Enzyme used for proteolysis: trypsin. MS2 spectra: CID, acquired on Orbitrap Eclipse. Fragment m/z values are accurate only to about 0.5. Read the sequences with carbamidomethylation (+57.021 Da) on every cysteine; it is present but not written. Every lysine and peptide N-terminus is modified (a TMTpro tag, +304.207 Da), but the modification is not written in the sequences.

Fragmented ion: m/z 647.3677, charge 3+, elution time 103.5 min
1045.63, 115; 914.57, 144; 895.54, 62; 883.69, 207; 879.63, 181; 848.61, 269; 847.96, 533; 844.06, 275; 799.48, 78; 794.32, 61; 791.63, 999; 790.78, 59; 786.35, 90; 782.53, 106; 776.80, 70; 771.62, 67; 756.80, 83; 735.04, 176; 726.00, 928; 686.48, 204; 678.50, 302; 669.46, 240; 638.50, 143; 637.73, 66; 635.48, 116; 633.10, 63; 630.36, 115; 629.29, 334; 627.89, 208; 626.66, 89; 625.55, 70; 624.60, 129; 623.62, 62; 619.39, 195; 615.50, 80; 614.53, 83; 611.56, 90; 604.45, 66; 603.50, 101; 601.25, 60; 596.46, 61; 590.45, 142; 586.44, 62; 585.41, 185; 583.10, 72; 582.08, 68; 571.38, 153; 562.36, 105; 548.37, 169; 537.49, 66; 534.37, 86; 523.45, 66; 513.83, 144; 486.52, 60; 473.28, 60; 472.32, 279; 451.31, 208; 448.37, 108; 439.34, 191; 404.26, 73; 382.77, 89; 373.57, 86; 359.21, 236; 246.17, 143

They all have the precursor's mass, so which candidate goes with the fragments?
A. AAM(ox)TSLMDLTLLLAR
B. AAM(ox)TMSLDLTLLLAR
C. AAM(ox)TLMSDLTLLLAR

Answer: A

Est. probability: 0.98
Peaks accounted for: y2 246.17, y3 359.21, y4 472.32, y4 iso1 473.28, b7(2+) 513.83, y9(2+) 523.45, b8-18(2+) 562.36, y5 585.41, y5 iso1 586.44, y11-18(2+) 614.53, y11(2+) 623.62, b9(2+) 627.89, y6-17 or b10-18(2+) 669.46, b10(2+) 678.50, y6 686.48, b11-18(2+) 726.00, b11(2+) 735.04, b12(2+) 791.63, y7 799.48, b13(2+) 847.96, b14(2+) 883.69, b6 895.54, y8 914.57, y9 1045.63